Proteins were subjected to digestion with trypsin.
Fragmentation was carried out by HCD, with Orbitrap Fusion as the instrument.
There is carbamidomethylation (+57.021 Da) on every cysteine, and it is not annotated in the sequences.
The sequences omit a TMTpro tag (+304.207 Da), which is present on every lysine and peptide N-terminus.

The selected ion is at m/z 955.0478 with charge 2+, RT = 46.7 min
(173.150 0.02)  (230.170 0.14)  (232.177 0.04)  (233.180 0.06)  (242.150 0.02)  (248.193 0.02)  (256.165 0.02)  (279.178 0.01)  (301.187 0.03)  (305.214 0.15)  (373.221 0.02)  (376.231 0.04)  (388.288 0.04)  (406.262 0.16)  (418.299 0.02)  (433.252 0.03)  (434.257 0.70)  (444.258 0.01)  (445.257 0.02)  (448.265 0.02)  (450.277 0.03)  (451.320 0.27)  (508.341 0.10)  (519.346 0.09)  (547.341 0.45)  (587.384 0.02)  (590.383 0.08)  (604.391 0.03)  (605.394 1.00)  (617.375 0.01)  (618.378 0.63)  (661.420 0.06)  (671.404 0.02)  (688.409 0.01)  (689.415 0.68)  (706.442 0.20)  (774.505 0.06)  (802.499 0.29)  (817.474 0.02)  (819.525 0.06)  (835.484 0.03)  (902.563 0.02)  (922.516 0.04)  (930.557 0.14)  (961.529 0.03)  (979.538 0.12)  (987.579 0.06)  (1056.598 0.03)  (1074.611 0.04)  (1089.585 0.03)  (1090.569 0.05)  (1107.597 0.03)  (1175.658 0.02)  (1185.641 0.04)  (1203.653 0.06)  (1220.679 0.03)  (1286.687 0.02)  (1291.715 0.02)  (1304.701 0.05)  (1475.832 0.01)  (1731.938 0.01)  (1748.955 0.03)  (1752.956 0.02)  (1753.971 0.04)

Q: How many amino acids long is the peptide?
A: 13 amino acid residues.

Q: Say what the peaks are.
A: 451.320 -> y1, 508.341 -> y2, 605.394 -> y3, 706.442 -> y4, 835.484 -> y5, 922.516 -> y6, 979.538 -> y7, 1107.597 -> y8, 1220.679 -> y9, 1291.715 -> y10, 1475.832 -> y12, 434.257 -> b1, 547.341 -> b2, 618.378 -> b3, 689.415 -> b4, 802.499 -> b5, 930.557 -> b6, 987.579 -> b7, 1074.611 -> b8, 1203.653 -> b9, 1304.701 -> b10, 587.384 -> y3-18, 817.474 -> y5-18, 961.529 -> y7-18, 1089.585 -> y8-18, 1090.569 -> y8-17, 671.404 -> b4-18, 1056.598 -> b8-18, 1185.641 -> b9-18, 1286.687 -> b10-18, 406.262 -> a1, 519.346 -> a2, 590.383 -> a3, 661.420 -> a4, 774.505 -> a5, 902.563 -> a6, 1175.658 -> a9, 242.150 -> LQ internal, 256.165 -> LAA internal, 305.214 -> whole tag

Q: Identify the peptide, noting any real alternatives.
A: ELAALQGSETPGK
Posterior probability: 99%
Other contenders: none